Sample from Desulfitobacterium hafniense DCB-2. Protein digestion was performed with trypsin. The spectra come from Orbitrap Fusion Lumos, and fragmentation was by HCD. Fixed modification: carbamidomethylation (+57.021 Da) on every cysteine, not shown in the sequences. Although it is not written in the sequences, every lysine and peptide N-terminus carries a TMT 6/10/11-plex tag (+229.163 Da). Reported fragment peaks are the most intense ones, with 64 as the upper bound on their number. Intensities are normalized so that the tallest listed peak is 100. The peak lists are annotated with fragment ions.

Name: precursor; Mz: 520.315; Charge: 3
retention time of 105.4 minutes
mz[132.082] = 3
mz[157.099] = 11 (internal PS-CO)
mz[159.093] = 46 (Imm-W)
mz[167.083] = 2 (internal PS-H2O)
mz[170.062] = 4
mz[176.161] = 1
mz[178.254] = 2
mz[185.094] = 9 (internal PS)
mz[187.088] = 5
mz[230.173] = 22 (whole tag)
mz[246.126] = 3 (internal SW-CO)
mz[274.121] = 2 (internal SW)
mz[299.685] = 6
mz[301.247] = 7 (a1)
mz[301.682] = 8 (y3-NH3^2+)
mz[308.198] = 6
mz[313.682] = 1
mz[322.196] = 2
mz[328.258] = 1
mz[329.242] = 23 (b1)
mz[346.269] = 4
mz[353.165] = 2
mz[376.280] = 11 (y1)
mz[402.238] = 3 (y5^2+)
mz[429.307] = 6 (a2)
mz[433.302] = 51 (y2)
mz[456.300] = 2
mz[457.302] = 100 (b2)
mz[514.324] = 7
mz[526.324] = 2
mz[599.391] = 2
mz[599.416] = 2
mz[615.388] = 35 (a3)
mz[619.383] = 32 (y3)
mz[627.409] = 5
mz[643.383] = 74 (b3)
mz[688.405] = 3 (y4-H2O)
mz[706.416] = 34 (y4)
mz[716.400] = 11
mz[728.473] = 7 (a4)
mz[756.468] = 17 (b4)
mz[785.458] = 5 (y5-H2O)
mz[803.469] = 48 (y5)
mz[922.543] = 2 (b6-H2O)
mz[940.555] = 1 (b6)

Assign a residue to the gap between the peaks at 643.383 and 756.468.
A gap of 113.085 fits leucine or isoleucine (L/I), residue mass 113.084.

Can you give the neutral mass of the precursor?
The value is 1557.923 Da, the product of (m/z − 1.00728) and 3.

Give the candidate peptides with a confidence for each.
- VQWIPSWGK	almost certain

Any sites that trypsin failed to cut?
Missed cleavages: none.

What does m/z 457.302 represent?
mz=457.302; ion=b2; description=the first 2 residues (VQ), charge 1+

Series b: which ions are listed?
b1, b2, b3, b4 and b6.